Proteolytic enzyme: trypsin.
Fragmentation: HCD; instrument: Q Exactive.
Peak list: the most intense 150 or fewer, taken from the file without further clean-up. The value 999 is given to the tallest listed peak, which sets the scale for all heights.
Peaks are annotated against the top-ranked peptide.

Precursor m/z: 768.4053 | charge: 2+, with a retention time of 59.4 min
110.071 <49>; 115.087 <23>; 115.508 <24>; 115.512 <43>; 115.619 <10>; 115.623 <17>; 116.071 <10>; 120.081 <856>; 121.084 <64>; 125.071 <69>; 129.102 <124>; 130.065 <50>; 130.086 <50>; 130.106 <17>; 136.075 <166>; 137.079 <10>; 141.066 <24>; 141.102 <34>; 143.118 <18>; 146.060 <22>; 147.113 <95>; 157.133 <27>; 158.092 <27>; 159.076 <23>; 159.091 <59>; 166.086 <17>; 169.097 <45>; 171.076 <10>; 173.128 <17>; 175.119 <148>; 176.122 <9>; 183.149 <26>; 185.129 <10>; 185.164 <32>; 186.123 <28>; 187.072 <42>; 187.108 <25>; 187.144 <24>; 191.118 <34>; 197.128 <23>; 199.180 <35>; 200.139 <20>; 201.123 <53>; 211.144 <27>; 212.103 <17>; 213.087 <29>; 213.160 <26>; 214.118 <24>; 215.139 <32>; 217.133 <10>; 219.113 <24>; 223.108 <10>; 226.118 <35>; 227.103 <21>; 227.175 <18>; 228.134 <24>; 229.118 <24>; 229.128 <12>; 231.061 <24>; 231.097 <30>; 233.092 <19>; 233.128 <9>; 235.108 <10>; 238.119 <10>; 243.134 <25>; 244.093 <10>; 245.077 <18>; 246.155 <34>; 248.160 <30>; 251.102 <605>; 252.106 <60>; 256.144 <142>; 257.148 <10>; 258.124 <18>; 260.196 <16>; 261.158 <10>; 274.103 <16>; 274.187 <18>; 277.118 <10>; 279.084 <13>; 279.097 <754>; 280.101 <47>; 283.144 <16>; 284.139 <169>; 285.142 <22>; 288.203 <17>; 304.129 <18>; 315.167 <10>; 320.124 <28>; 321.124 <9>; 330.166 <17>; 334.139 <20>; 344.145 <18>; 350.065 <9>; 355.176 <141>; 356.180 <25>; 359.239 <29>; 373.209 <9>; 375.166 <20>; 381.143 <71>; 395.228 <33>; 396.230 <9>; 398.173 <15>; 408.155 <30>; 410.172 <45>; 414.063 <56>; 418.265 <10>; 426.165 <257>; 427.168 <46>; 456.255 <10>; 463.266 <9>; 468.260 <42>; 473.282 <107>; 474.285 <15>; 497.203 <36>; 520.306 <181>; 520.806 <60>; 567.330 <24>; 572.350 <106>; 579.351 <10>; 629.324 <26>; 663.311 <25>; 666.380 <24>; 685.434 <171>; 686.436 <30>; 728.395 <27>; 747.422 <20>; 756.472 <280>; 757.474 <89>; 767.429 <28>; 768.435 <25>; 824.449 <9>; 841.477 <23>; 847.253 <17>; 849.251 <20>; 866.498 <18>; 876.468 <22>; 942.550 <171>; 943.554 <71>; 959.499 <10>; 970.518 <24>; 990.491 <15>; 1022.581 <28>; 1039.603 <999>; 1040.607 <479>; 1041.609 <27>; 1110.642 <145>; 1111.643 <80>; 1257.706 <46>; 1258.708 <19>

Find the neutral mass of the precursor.
1534.796 Da, i.e. (m/z − 1.00728) × 2.

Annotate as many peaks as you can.
y9: 1039.603
imm F: 120.081
b2: 279.097
a2: 251.102
y9 13C: 1040.607
y7: 756.472
b3: 426.165
y9++: 520.306
y6: 685.434
y8: 942.550
int PW: 284.139
imm Y: 136.075
y1: 175.119
y10: 1110.642
int PW-CO: 256.144
int APW: 355.176
y4: 473.282
y5: 572.350
y7 13C: 757.474
y10 13C: 1111.643
y8 13C: 943.554
imm F 13C: 121.084
y9++ 13C: 520.806
a2 13C: 252.106
imm W: 159.091
b2 13C: 280.101
y11: 1257.706
b3 13C: 427.168
int AP: 169.097
int PWAL: 468.260
b4: 497.203
int FA-CO: 191.118
int AP-CO: 141.102
y2: 246.155
int LV-CO: 185.164
b3-H2O: 408.155
y6 13C: 686.436
y3: 359.239
int VN-CO: 186.123
y9-NH3: 1022.581
int AL-CO: 157.133
y1-NH3: 158.092
y9 13C2: 1041.609
int LV: 213.160
int APW 13C: 356.180
int FA: 219.113
int NL: 228.134
int PWALV: 567.330
int VN: 214.118
int PW 13C: 285.142
int NL-CO: 200.139
y11 13C: 1258.708
int WA: 258.124
y4 13C: 474.285
a3: 398.173
y2-NH3: 229.128
y4-NH3: 456.255
int PW-CO 13C: 257.148
imm Y 13C: 137.079
int AL: 185.129
y1 13C: 176.122
y8-NH3++: 463.266

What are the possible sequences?
1. DYFAPWALVNLAR 0.99

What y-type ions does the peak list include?
y1, y2, y3, y4, y5, y6, y7, y8, y9, y10 and y11.

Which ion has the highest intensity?
m/z 1039.603 is y9: the last 9 residues (PWALVNLAR), charge 1+.